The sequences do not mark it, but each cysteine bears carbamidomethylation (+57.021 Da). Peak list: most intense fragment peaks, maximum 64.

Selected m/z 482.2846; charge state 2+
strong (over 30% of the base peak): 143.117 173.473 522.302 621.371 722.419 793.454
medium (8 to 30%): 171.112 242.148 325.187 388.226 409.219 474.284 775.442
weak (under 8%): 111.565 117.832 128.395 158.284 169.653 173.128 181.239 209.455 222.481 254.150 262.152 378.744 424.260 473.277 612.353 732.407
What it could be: {"GIATVIFSR": "99%"}
Modified residues: none
Elemental formula: C44H74N12O12
Precursor mass error: -0.3 ppm
Bond coverage: 6 of 8
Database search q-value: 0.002
Stretches of unproven order: G1-I2, S8-R9
Fragment annotation:
  793.454 y7
  522.302 y4
  722.419 y6
  143.117 a2
  621.371 y5
  409.219 y3
  775.442 y7-H2O
  171.112 b2
  325.187 b4-H2O
  242.148 b3
  388.226 y7-H2O 2+
  473.277 prec-H2O 2+
  262.152 y2

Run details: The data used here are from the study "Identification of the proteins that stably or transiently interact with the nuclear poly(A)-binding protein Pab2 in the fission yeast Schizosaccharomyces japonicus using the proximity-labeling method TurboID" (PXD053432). The sample material stems from Schizosaccharomyces japonicus. The study asks which proteins stably or transiently associate with the nuclear poly(A)-binding protein Pab2 in fission yeast Schizosaccharomyces japonicus, as part of work on Pab2's role in centromeric heterochromatin. Biotinylated proteins from a strain expressing Pab2-TurboID were compared with those from the untagged parental strain. Experimental condition: material: vegetative cells; genotype: Pab2-TurboID fusion; treatment: bait: Pab2-TurboID proximity labeling; extract: streptavidin enrichment of biotinylated proteins. The proteins underwent trypsin digestion. The mass spectrometer used was Orbitrap Fusion, with HCD as the fragmentation method.